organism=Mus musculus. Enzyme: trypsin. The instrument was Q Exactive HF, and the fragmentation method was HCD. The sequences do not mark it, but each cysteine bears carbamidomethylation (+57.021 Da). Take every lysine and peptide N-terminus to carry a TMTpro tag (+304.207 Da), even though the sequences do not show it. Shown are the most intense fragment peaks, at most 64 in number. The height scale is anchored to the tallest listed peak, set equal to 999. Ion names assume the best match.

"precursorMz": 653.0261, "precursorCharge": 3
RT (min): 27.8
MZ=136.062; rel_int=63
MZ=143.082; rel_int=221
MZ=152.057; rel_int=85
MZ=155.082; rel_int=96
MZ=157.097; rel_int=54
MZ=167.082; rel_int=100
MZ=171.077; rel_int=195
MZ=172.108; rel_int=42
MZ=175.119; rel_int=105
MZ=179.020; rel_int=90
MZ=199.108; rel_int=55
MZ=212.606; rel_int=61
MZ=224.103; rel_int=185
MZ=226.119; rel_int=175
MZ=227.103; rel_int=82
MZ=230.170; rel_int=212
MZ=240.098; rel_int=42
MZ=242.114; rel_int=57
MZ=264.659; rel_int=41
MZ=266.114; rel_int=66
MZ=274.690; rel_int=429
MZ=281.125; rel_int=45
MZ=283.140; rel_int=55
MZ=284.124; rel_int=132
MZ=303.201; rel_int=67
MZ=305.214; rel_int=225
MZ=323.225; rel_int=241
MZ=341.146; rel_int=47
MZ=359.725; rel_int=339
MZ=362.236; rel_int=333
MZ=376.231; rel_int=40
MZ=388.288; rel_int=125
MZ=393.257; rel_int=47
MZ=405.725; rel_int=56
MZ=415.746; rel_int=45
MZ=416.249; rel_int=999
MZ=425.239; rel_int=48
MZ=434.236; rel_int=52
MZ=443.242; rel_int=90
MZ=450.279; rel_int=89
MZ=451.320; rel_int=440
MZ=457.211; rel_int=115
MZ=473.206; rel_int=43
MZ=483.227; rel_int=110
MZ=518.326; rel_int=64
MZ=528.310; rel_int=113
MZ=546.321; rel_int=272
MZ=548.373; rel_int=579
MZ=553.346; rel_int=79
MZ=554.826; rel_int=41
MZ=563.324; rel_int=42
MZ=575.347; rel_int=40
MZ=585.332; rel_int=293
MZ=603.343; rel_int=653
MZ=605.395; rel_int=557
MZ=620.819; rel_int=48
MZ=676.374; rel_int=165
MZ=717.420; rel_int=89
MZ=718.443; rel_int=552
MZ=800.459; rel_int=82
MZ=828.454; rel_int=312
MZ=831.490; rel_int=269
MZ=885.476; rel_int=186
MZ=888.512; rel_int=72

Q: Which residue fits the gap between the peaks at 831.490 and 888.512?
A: The observed gap, 57.022, agrees with the residue mass of glycine (G), 57.021.

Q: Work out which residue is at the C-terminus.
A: Lysine, K.

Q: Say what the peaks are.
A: 143.08: GP(+15.99)-CO internal, 155.08: GP internal, 171.08: GP(+15.99) internal, 199.11: P(+15.99)P(+15.99)-CO internal, 224.10: PSG-H2O internal, 226.12: PQ internal, 227.10: P(+15.99)P(+15.99) internal, 242.11: PSG internal, 274.69: y2 2+, 283.14: GPQ internal, 284.12: GP(+15.99)P(+15.99) internal, 303.20: y3 2+, 305.21: intact tag, 341.15: GP(+15.99)P(+15.99)G internal, 359.73: y4 2+, 362.24: b1, 416.25: y5 2+, 451.32: y1, 518.33: a3, 528.31: b3-H2O, 546.32: b3, 548.37: y2, 575.35: a4, 585.33: b4-H2O, 603.34: b4, 605.40: y3, 718.44: y4, 800.46: a6, 828.45: b6, 831.49: y5, 885.48: b7, 888.51: y6

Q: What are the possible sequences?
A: GPSGPQGPSGP(+15.99)P(+15.99)GPK (prob. 0.90)